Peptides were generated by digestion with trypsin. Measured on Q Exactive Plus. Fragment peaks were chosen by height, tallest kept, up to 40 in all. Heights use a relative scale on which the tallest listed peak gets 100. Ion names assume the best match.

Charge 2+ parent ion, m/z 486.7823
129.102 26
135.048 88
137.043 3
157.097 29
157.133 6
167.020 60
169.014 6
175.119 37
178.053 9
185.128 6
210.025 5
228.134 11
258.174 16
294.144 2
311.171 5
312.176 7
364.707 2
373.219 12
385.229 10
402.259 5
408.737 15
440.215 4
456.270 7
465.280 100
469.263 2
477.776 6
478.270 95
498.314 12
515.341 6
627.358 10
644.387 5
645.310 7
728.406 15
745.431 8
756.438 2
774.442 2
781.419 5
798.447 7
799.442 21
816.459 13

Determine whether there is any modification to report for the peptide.
Yes, the following: carbamylation on the N-terminus.

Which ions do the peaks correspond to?
129.102 = a1, 157.097 = b1, 157.133 = internal-LA-CO, 175.119 = y1, 185.128 = internal-LA, 228.134 = b2, 258.174 = y4(2+), 311.171 = b3-H2O, 364.707 = y6-NH3(2+), 373.219 = y6(2+), 385.229 = y3-NH3, 402.259 = y3, 408.737 = y7(2+), 440.215 = b4-H2O, 477.776 = p-H2O(2+), 478.270 = p-NH3(2+), 498.314 = y4-NH3, 515.341 = y4, 627.358 = y5-NH3, 644.387 = y5, 728.406 = y6-NH3, 745.431 = y6, 781.419 = b7-NH3, 798.447 = b7, 799.442 = y7-NH3

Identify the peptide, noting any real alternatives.
1. [Carbamyl]-LATELARR: 90%

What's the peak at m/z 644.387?
That peak, m/z 644.387, is y5: the last 5 residues (ELARR), charge 1+.

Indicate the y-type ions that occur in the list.
y1, y3, y4, y5, y6 and y7.

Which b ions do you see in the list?
b1, b2 and b7.

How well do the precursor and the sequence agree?
The calculated m/z comes out at 486.7829, for an error of -1.2 ppm.